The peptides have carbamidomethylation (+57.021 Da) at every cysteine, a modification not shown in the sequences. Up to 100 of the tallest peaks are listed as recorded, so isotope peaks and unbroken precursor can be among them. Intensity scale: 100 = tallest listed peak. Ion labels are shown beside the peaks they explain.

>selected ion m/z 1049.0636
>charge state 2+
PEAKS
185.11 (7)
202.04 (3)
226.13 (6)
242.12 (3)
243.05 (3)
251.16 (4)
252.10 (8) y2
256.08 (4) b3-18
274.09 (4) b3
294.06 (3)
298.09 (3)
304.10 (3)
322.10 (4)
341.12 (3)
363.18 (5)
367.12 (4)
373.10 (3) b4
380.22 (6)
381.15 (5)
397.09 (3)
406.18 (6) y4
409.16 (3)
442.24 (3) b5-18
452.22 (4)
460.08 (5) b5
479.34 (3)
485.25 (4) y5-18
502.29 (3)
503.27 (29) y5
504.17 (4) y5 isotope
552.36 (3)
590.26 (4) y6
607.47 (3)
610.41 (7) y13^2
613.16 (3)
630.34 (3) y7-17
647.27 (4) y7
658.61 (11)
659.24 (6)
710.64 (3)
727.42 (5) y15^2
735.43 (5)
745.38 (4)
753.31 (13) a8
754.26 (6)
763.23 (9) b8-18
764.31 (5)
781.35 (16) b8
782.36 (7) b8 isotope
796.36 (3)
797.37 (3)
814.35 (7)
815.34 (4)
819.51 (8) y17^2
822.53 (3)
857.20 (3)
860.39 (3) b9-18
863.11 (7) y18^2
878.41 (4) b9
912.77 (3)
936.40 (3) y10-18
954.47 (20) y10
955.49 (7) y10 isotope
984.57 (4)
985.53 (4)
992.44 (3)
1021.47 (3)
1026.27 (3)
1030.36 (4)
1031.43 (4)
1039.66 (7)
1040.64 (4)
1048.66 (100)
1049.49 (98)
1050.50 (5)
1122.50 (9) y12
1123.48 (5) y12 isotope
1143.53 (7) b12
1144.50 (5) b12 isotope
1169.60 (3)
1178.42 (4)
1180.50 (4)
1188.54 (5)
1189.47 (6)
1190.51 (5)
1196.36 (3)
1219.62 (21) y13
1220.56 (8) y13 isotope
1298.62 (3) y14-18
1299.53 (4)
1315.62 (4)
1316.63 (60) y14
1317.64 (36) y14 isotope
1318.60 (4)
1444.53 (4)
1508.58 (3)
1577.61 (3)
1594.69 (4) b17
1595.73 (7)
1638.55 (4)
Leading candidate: SSVVSPSHPPPAPPLGSPPGPK[+8.0142] (prob. 0.99)
Monoisotopic mass: 2096.1146 Da | Intensity explained: 43% | Organism: Homo sapiens | Residues the ladder does not order: S1-V3, P6-S7, P11-A12, P13-L15, P19-G20, P21-K22

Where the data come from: This sample is of Homo sapiens origin. Instrument for these spectra: Orbitrap Fusion. Fragment tolerance: 0.5 m/z.